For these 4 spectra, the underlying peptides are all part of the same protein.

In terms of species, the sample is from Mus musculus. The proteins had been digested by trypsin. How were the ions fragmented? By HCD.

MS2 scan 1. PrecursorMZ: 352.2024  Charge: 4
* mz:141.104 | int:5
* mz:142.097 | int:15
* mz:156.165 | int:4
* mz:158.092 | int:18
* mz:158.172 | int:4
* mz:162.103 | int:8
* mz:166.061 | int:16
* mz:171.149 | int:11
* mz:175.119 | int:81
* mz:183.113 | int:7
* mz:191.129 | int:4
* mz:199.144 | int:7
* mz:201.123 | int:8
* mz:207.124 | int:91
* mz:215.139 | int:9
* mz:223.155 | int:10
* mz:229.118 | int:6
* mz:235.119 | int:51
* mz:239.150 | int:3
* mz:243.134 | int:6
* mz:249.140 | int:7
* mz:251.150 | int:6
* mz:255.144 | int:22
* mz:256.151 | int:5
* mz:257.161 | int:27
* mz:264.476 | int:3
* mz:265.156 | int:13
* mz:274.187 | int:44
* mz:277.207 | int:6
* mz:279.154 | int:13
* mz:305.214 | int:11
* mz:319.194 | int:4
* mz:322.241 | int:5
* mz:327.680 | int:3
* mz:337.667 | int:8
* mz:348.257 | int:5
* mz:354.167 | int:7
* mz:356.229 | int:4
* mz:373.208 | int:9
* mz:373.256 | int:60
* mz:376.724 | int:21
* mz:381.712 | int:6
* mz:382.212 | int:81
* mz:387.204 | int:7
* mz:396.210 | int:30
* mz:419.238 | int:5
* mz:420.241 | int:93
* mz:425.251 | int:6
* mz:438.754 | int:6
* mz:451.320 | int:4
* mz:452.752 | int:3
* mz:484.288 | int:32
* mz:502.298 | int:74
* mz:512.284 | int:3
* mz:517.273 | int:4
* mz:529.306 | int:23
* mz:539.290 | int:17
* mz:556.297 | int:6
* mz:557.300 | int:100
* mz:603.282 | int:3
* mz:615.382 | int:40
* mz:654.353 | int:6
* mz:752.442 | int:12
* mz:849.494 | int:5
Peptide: [TMTpro]-DHPHIEVVR
Est. probability: 99%
Peak assignments: 557.30 is b2 | 420.24 is b1 | 207.12 is int HP-CO | 175.12 is y1 | 502.30 is y4 | 373.26 is y3 | 235.12 is int HP | 274.19 is y2 | 615.38 is y5 | 484.29 is y4-H2O | 396.21 is b4 2+ | 257.16 is y2-NH3 | 529.31 is a2 | 376.72 is y6 2+ | 158.09 is y1-NH3 | 539.29 is b2-H2O | 279.15 is b2 2+ | 752.44 is y6 | 171.15 is int VV-CO | 305.21 is whole tag | 223.16 is int HI-CO | 215.14 is int IE-CO | 201.12 is int EV-CO | 387.20 is b4-H2O 2+ | 199.14 is int VV | 243.13 is int IE | 425.25 is y7 2+ | 229.12 is int EV | 251.15 is int HI | 654.35 is b3 | 849.49 is y7 | 517.27 is b6 2+ | 356.23 is y3-NH3 | 452.75 is b5 2+ | 327.68 is b3 2+ | 264.48 is b4 3+

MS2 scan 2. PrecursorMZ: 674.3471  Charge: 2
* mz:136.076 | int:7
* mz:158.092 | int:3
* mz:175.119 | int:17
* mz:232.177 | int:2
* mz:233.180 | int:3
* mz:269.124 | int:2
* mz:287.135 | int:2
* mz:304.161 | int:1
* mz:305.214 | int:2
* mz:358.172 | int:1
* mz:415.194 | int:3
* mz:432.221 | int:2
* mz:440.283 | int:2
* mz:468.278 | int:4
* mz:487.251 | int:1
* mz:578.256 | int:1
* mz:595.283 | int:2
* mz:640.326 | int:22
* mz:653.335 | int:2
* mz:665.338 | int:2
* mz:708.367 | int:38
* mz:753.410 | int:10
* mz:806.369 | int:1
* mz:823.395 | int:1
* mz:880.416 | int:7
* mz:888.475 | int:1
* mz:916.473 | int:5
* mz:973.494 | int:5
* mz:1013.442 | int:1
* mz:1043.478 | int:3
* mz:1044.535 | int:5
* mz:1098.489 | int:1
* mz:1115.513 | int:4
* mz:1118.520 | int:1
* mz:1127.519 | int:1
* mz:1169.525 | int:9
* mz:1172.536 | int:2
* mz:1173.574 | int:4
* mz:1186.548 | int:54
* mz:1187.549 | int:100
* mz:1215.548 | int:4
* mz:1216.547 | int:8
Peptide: [TMTpro]-YGDLYGAER
Est. probability: 99%
Peak assignments: 708.37 is y6 | 640.33 is b3 | 175.12 is y1 | 753.41 is b4 | 136.08 is Y immonium | 880.42 is y8 | 916.47 is b5 | 973.49 is b6 | 1044.54 is b7 | 1173.57 is b8 | 468.28 is b1 | 158.09 is y1-NH3 | 415.19 is y4-NH3 | 595.28 is y5 | 665.34 is prec-H2O 2+ | 287.14 is y2-NH3 | 432.22 is y4 | 305.21 is whole tag | 440.28 is a1 | 578.26 is y5-NH3 | 358.17 is y3-NH3 | 888.48 is a5 | 806.37 is y7-NH3 | 823.40 is y7 | 304.16 is y2

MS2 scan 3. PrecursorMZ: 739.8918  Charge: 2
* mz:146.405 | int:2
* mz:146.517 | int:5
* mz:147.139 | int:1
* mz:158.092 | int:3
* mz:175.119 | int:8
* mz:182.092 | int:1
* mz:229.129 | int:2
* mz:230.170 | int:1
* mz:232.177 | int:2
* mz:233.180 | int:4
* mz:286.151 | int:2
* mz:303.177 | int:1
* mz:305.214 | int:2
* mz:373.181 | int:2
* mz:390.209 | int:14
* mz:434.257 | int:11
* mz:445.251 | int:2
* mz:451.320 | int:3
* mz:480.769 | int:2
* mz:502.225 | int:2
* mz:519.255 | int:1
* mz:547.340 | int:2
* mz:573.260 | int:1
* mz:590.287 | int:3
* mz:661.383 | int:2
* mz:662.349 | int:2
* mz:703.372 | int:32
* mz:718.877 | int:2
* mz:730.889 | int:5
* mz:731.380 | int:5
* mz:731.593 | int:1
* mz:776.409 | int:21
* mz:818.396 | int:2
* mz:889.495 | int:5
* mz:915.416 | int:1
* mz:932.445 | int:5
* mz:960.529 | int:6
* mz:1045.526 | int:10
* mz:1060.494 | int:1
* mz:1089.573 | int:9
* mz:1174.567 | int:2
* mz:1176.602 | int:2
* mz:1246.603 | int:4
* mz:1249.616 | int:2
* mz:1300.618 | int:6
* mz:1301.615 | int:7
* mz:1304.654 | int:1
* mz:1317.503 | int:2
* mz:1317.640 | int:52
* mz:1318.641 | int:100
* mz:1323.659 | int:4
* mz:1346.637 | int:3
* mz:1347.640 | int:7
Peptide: [TMTpro]-EINDLAESGAR
Est. probability: 99%
Peak assignments: 703.37 is y7 | 776.41 is b4 | 390.21 is y4 | 434.26 is b1 | 1045.53 is y10 | 1089.57 is b7 | 175.12 is y1 | 960.53 is b6 | 889.50 is b5 | 932.45 is y9 | 731.38 is prec-NH3 2+ | 730.89 is prec-H2O 2+ | 158.09 is y1-NH3 | 590.29 is y6 | 547.34 is b2 | 305.21 is whole tag | 818.40 is y8 | 373.18 is y4-NH3 | 229.13 is y2-NH3 | 661.38 is b3 | 1176.60 is b8 | 286.15 is y3-NH3 | 502.23 is y5-NH3 | 573.26 is y6-NH3 | 915.42 is y9-NH3 | 1304.65 is b10 | 303.18 is y3 | 519.26 is y5

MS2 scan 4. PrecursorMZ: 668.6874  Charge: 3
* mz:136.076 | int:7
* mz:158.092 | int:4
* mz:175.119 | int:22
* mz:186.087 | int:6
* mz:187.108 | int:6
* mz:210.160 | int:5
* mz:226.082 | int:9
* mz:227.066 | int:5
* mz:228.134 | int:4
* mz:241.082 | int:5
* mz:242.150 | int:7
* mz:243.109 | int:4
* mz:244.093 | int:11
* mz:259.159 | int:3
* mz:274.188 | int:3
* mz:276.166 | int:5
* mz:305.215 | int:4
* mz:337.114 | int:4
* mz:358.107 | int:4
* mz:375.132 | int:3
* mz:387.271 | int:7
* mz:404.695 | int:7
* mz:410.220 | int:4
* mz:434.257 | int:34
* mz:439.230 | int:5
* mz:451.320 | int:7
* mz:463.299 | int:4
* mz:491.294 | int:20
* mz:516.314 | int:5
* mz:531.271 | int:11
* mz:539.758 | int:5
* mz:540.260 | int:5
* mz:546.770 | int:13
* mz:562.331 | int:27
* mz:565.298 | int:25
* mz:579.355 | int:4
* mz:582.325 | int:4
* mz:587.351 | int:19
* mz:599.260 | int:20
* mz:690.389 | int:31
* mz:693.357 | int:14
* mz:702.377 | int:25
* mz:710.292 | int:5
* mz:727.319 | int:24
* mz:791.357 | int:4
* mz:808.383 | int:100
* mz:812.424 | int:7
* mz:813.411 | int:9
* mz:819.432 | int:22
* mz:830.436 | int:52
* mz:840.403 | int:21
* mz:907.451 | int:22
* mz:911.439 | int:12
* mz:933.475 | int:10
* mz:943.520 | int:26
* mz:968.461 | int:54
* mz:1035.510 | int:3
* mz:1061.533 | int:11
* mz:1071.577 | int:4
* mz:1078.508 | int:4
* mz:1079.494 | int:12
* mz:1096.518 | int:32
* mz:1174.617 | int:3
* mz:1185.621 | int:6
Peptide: [TMTpro]-WAQENQIQDAELVR
Est. probability: 99%
Peak assignments: 830.44 is y7 | 690.39 is b3 | 562.33 is b2 | 943.52 is y8 | 702.38 is y6 | 819.43 is b4 | 175.12 is y1 | 491.29 is b1 | 587.35 is y5 | 1061.53 is b6 | 933.48 is b5 | 813.41 is y7-NH3 | 387.27 is y3 | 812.42 is y7-H2O | 1185.62 is y10 | 516.31 is y4 | 463.30 is a1 | 305.22 is whole tag | 1071.58 is y9 | 158.09 is y1-NH3 | 1174.62 is b7 | 274.19 is y2

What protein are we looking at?
Ryanodine receptor 3 (Ryr3, A2AGL3).